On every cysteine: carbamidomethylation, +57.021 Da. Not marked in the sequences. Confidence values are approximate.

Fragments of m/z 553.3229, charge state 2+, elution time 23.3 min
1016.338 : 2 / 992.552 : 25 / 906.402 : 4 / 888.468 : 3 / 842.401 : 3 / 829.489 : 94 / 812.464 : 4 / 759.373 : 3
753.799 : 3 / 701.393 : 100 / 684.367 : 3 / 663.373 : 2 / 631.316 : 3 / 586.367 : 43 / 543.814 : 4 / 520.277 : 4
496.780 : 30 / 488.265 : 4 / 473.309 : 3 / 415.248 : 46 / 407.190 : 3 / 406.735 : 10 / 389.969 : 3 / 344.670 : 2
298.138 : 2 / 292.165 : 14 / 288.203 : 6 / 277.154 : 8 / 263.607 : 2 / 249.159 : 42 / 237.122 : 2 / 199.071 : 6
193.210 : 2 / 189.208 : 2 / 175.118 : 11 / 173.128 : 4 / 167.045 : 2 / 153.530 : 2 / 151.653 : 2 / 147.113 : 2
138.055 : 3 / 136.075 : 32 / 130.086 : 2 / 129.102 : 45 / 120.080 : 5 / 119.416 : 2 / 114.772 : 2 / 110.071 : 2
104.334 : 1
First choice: IYKN[+0.9840]GQLLR
Probability: 0.99
Other possibilities: nothing close
Calculated monoisotopic mass: 1104.6291 Da
Backbone bonds with an ion: 6 of 8
Protein match: Putative tail fiber protein gp53-like C-terminal domain-containing protein (Fjoh_2057, A5FI81)
Position in protein: 188-196
Order not shown by the fragments: G5-L7
Assignments: 701.393: y6+, 829.489: y7+, 415.248: y7++, 586.367: y5+, 249.159: a2+, 136.075: imm Y, 496.780: y8++, 992.552: y8+, 292.165: int YK, 175.118: y1+, 406.735: y7-NH3++, 277.154: b2+, 288.203: y2+, 520.277: b4+, 812.464: y7-NH3+, 488.265: y8-NH3++, 684.367: y6-NH3+, 407.190: int YKN[+0.9840], 344.670: b6-NH3++

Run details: The sample originates from Flavobacterium johnsoniae UW101. Experimental condition: strain: UW101; extract: SDS-PAGE gel bands, trypsin digest. Proteins were subjected to digestion with trypsin. Instrument of acquisition: Orbitrap Fusion Lumos.